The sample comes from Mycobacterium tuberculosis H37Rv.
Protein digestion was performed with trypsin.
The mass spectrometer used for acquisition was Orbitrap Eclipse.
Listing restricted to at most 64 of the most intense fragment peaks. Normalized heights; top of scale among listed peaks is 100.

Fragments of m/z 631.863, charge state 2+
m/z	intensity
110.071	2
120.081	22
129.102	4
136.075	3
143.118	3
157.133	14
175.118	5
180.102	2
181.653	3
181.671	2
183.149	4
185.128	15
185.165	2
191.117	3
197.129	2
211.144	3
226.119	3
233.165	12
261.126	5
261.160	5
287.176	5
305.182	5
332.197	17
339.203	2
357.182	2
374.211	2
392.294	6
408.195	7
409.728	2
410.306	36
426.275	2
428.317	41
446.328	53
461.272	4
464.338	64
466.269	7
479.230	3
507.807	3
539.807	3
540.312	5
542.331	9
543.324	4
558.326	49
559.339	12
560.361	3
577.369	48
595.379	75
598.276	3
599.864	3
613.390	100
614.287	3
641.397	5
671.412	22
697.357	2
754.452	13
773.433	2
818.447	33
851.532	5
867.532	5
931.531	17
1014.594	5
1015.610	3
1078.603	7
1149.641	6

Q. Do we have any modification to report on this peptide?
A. Yes. Modification list: oxidation on M5.

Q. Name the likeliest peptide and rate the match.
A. IAFLM(ox)LPGVGTK, probability 0.99

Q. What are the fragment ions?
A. {"558.326": "y6", "818.447": "y8", "120.081": "immonium F", "671.412": "y7", "931.531": "y9", "332.197": "b3", "185.128": "b2", "157.133": "a2", "754.452": "y8-CH4SO", "1078.603": "y10", "408.195": "internal FLM(ox)", "466.269": "y9^2", "1149.641": "y11", "540.312": "y6-H2O", "305.182": "y3", "287.176": "y3-H2O", "867.532": "y9-CH4SO", "461.272": "y5", "129.102": "y1-H2O", "479.230": "internal AFLM(ox)", "539.807": "y10^2", "507.807": "y10-CH4SO^2", "599.864": "parent-CH4SO^2", "374.211": "internal LM(ox)L", "409.728": "y8^2"}

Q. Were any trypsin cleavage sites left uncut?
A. No, none.